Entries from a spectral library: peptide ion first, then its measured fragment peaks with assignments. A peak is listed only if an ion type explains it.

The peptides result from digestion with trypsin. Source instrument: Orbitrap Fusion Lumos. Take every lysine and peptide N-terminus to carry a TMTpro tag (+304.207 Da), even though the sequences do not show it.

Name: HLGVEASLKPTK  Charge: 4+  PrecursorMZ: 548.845
221.640 14 b1^2
229.118 2 internal VE
278.182 11 b2^2
305.214 32 whole tag
306.693 89 b3^2
325.213 11 y3^2
356.227 29 b4^2
414.278 14 a1
420.748 58 b5^2
442.273 85 b1
451.320 28 y1
456.266 35 b6^2
490.777 40 b7-18^2
499.783 14 b7^2
541.364 32 y4^2
546.392 6 internal LK
552.367 21 y2
555.357 18 b2
597.905 12 y5^2
612.378 31 b3
633.426 15 internal SLK
641.422 21 y6^2
649.419 100 y3
676.941 19 y7^2
683.453 4 a4
704.463 14 internal ASLK
711.445 11 b4
732.457 7 y8-18^2
741.462 16 y8^2
772.474 6 b9^2
819.502 4 y10^2
840.490 6 b5
911.529 4 b6
980.548 3 b7-18
998.562 2 b7
Confidence: 99%

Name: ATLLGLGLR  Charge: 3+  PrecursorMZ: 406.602
305.214 71 whole tag
345.224 28 y3
376.251 20 b1
458.307 14 y4
477.298 68 b2
515.328 100 y5
562.388 9 a3
590.384 45 b3
628.410 30 y6
Confidence: 99%